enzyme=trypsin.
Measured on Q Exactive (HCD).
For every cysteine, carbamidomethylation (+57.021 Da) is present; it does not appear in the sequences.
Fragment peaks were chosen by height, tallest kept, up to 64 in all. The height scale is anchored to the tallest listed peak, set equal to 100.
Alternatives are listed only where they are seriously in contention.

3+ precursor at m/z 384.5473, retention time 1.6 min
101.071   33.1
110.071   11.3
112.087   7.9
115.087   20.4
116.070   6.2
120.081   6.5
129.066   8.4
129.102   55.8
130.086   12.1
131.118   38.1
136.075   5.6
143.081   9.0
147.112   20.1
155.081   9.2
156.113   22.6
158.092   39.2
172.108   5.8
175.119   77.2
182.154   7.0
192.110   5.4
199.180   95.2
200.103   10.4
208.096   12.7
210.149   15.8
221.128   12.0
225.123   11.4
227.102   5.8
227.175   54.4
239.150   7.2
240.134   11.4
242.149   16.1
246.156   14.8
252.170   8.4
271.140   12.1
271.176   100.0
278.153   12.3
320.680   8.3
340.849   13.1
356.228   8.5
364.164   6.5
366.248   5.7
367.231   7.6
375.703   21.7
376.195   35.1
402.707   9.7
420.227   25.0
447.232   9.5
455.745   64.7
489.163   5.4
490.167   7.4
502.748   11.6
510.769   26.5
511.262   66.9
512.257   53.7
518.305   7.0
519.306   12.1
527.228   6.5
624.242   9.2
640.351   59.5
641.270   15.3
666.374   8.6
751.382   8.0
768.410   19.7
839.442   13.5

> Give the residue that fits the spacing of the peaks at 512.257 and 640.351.
The residue matching the gap of 128.094 is lysine (K), residue mass 128.095.

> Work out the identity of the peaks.
101.071 (immonium Q) | 110.071 (immonium H) | 112.087 (immonium R-NH3) | 115.087 (internal AA-CO) | 143.081 (internal AA) | 158.092 (y1-NH3) | 172.108 (internal QA-CO) | 175.119 (y1) | 192.110 (y3^2+) | 200.103 (internal QA) | 225.123 (b2-NH3) | 242.149 (b2) | 246.156 (y2) | 271.140 (internal QAA) | 320.680 (y5^2+) | 375.703 (y6-H2O^2+) | 376.195 (y6-NH3^2+) | 420.227 (y7^2+) | 447.232 (y8-NH3^2+) | 455.745 (y8^2+) | 510.769 (y9-H2O^2+) | 511.262 (y9-NH3^2+) | 512.257 (y4) | 640.351 (y5) | 751.382 (y6-NH3) | 768.410 (y6) | 839.442 (y7)

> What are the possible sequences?
LQAAQKEHAR [confident]

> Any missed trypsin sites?
Yes, 1: after K6.

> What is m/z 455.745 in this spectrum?
The signal at m/z 455.745 corresponds to y8^2+, namely the last 8 residues (AAQKEHAR), charge 2+.

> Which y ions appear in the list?
y1, y2, y3, y4, y5, y6, y7 and y8.